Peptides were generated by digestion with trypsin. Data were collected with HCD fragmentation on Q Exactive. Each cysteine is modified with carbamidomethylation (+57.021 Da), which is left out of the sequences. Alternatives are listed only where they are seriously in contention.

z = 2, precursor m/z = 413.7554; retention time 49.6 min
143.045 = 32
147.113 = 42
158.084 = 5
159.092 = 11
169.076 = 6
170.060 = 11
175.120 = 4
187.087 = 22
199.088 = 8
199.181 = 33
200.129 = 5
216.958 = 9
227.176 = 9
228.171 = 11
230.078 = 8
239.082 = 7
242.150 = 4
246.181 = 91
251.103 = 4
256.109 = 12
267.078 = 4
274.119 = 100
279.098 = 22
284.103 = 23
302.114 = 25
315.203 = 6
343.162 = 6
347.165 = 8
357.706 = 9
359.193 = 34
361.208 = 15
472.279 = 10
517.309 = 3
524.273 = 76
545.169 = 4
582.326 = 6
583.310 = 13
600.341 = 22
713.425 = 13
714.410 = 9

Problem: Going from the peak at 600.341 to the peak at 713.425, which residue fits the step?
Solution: Taking the difference yields 113.084, in agreement with leucine or isoleucine (L/I), residue mass 113.084.

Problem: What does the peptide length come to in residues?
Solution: It has 7 residues.

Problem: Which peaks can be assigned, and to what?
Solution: 147.113 [y1 +K], 359.193 [y3 +PD], 472.279 [y4 +L], 600.341 [y5 +Q], 713.425 [y6 +L], 227.176 [b2 +LL], 582.326 [y5-H2O], 583.310 [y5-NH3], 199.181 [a2]

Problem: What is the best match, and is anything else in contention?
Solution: LLQLPDK
Reliability: 0.99